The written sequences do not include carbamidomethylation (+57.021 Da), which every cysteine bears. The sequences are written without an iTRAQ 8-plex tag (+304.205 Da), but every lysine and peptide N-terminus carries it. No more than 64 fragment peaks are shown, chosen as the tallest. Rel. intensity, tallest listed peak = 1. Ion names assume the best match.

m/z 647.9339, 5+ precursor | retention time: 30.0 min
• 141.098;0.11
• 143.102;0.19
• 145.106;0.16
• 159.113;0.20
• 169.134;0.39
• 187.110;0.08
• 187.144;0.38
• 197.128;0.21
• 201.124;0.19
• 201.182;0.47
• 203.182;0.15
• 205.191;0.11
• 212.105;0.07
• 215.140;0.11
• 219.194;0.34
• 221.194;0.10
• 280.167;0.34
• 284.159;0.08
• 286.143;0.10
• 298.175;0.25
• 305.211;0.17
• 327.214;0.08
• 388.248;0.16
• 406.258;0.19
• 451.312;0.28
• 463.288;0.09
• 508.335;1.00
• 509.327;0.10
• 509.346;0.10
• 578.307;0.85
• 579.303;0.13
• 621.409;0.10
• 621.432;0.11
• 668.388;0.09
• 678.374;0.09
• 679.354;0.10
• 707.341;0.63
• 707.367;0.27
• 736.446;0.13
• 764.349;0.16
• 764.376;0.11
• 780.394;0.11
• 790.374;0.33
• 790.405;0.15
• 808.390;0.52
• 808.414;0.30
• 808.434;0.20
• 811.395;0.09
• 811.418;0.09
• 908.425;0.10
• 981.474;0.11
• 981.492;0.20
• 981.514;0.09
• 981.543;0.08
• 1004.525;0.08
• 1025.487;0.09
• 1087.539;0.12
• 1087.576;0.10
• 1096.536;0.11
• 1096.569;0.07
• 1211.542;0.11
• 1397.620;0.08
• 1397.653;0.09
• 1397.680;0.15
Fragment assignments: TPV-H2O internal at 280.167 | DGI internal at 286.143 | TPV internal at 298.175 | intact tag at 305.211 | GIR internal at 327.214 | b1+ at 406.258 | y1+ at 451.312 | b2+ at 463.288 | y2+ at 508.335 | y2+ isotope at 509.346 | b3+ at 578.307 | b3+ isotope at 579.303 | y3+ at 621.432 | a4+ at 679.354 | b4+ at 707.341 | y4+ at 736.446 | a5+ at 780.394 | b5-H2O+ at 790.374 | b5+ at 808.390 | b7+ at 1004.525 | b8-H2O+ at 1087.576
What it could be:
* TGDETPVTISVDDGIRPNASVADLGK (prob. 90%)
Mods: only the fixed ones; Molecular formula: C124[13C]14H231N37[15N]2O49; Backbone bonds with an ion: 10 of 25; Precursor neutral mass: 3234.633 Da

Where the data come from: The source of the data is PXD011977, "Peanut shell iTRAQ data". The sample was prepared from Arachis hypogaea. Experimental condition: run type: fraction series; material: shell; extract: high-pH reversed-phase peptide fraction; itraq channels: mixed treatment conditions. Digestion enzyme: trypsin. Note that the instrument was TripleTOF 5600.